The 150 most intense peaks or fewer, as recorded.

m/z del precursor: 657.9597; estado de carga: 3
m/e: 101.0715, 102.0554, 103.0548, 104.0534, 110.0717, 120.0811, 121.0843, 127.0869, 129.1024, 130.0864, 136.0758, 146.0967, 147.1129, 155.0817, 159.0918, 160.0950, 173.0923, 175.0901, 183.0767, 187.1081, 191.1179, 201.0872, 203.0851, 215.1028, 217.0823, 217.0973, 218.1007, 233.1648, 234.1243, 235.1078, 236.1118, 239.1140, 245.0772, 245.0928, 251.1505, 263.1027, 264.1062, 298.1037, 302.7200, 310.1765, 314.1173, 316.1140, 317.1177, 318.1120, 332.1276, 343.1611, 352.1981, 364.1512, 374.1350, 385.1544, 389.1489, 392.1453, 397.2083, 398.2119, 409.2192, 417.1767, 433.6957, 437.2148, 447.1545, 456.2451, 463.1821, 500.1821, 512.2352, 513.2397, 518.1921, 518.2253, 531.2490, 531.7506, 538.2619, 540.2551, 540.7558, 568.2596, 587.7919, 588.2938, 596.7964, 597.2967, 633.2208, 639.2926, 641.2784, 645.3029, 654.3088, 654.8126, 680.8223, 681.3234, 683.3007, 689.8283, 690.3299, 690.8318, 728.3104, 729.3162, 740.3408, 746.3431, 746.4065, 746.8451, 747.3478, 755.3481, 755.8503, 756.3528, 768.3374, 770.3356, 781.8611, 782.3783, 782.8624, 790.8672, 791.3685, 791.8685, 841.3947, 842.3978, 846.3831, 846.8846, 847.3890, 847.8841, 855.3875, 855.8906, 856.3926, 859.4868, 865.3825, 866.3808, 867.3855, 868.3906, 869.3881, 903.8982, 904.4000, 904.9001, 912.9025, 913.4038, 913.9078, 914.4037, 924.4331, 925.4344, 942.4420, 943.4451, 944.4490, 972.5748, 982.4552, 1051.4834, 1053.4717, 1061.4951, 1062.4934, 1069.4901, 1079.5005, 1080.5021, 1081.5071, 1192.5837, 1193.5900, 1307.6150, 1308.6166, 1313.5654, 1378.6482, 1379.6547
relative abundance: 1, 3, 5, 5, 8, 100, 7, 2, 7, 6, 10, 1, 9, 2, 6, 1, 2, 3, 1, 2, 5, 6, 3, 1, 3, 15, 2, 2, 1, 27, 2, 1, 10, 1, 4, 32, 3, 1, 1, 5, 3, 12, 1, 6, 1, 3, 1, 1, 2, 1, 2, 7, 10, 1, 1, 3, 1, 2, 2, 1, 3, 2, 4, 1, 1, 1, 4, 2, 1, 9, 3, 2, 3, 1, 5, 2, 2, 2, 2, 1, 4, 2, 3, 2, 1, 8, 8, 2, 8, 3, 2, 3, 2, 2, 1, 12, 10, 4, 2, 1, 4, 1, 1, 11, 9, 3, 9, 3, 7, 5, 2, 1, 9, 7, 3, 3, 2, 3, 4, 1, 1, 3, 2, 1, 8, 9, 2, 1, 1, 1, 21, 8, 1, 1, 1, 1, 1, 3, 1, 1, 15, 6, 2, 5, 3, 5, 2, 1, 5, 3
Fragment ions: immonium F at 120.0811; b2+ at 263.1027; a2+ at 235.1078; y8+ at 942.4420; y9+ at 1079.5005; y13++ at 755.3481; int. DEA at 316.1140; y14++ at 790.8672; y3+ at 397.2083; immonium Y at 136.0758; y13++ isotope at 755.8503; int. DE at 245.0772; y1+ at 147.1129; y16++ isotope at 913.4038; y7+ at 841.3947; y15++ at 855.3875; y14++ isotope at 791.3685; y9++ at 540.2551; y6+ at 728.3104; immonium H at 110.0717; y12++ isotope at 690.3299; y16++ at 912.9025; y8+ isotope at 943.4451; y12++ at 689.8283; b3+ at 392.1453; immonium F isotope at 121.0843; y1-H2O+ at 129.1024; y15-H2O++ at 846.3831; y15++ isotope at 855.8906; y9+ isotope at 1080.5021; int. EA at 201.0872; y1-NH3+ at 130.0864; int. MAD at 318.1120; immonium M at 104.0534; y2+ at 310.1765; y15-H2O++ isotope at 846.8846; y11+ at 1307.6150; y10++ at 596.7964; y12+ at 1378.6482; y10+ at 1192.5837; y14-H2O++ at 781.8611; y4+ at 512.2352; y11++ at 654.3088; y13++ 2nd isotope at 756.3528; y9-H2O++ at 531.2490; int. LH at 251.1505; b2+ isotope at 264.1062; y9++ isotope at 540.7558; int. AM at 203.0851; b4+ at 463.1821; int. EAM-H2O at 314.1173; y15++ 2nd isotope at 856.3926; y12+ isotope at 1379.6547; y6+ isotope at 729.3162; int. SE at 217.0823; int. AM-CO at 175.0901; y13-H2O++ at 746.3431; immonium E at 102.0554; y10+ isotope at 1193.5900; y10-H2O++ at 587.7919; y14++ 2nd isotope at 791.8685; y12-H2O++ at 680.8223; y7+ isotope at 842.3978; y9-H2O+ at 1061.4951; y16-H2O++ at 903.8982; y16++ 2nd isotope at 913.9078; int. AMAD at 389.1489; y9-H2O++ isotope at 531.7506; y16-H2O++ isotope at 904.4000; a2+ isotope at 236.1118; y12-H2O++ isotope at 681.3234; int. EA-CO at 173.0923; y10++ isotope at 597.2967; b3-H2O+ at 374.1350; y13-H2O++ isotope at 746.8451; y11+ isotope at 1308.6166; int. DEAM at 447.1545; y9+ 2nd isotope at 1081.5071; y12++ 2nd isotope at 690.8318; y15-H2O++ 2nd isotope at 847.3890; y5+ at 641.2784; int. ADLH at 437.2148; y11++ isotope at 654.8126; int. EA-H2O at 183.0767; int. LHT at 352.1981; y13-H2O++ 2nd isotope at 747.3478; int. DEA-H2O at 298.1037; y16++ 3rd isotope at 914.4037; int. DEA isotope at 317.1177; y10-H2O++ isotope at 588.2938; y9-H2O+ isotope at 1062.4934; y8-H2O+ at 924.4331; y3+ isotope at 398.2119; y11-H2O++ at 645.3029; a3+ at 364.1512; b2-H2O+ at 245.0928; y15-H2O++ 3rd isotope at 847.8841; int. EAM at 332.1276; y4+ isotope at 513.2397; int. HT at 239.1140; y8+ 2nd isotope at 944.4490; y16-H2O++ 2nd isotope at 904.9001; y8-H2O+ isotope at 925.4344
Peptide call: FDEAMADLHTLSEDSYK
Confidence: almost certain, 99%
Mods: none
Precursor mass error: +0.3 ppm
Share of listed intensity explained: 86%
Bonds covered: 16 of 16
Protein match: 14-3-3 protein sigma (SFN, P31947)
Stretches of unproven order: none

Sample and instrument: Species of origin: Homo sapiens. Recorded for this sample: material: saliva; clinical group: healthy; fraction: 1. Frag. method: HCD.